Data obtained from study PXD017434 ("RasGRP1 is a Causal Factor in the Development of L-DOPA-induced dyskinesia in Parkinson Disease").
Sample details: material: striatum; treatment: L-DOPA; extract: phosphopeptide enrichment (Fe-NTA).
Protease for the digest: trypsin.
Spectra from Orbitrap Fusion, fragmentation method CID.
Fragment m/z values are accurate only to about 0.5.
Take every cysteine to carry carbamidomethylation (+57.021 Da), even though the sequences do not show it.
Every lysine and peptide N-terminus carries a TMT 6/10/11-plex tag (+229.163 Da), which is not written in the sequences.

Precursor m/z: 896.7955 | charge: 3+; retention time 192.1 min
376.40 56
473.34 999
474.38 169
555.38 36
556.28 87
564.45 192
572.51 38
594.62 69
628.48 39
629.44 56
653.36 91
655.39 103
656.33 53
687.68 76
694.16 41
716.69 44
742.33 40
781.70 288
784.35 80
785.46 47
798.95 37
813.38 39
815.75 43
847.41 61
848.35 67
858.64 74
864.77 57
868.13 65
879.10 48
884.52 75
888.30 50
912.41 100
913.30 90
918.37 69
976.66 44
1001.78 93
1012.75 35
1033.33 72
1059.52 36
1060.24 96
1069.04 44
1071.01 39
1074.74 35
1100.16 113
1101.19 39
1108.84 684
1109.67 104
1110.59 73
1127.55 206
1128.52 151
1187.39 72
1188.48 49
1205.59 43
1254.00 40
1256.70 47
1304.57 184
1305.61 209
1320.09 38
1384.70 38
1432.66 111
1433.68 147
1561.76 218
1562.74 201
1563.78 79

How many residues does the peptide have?
The peptide has 20 residues.

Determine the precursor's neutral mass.
A neutral mass of 2687.365 Da follows from (m/z − 1.00728) × 3.

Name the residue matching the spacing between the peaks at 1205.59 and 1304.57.
Observed 98.98, residue mass 99.07, matched to valine (V).

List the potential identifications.
GFS[Phospho]FVASSLVQEPSQQDVPK (85%) / GFSFVAS[Phospho]SLVQEPSQQDVPK (10%)
Positional isomers that this scan does not fully resolve.

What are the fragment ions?
376.40: y1, 473.34: y2, 474.38: y2 isotope, 555.38: y3-NH3, 564.45: y8 2+, 572.51: y3, 742.33: y11 2+, 781.70: b12 2+, 798.95: y12 2+, 847.41: b5, 912.41: y15-H2O 2+, 918.37: b6, 1001.78: b16 2+, 1108.84: b18 2+, 1127.55: y8, 1128.52: y8 isotope, 1205.59: b9, 1256.70: y9, 1304.57: b10, 1384.70: y10, 1432.66: b11, 1561.76: b12, 1562.74: b12 isotope

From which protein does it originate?
Ribosomal protein S6 kinase alpha-2 (Rps6ka2, Q9WUT3), residues 375 to 394 (shared; other genes: 2).

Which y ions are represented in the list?
y1, y2, y3, y8, y9, y10, y11 and y12.

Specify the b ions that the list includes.
b5, b6, b9, b10, b11, b12, b16 and b18.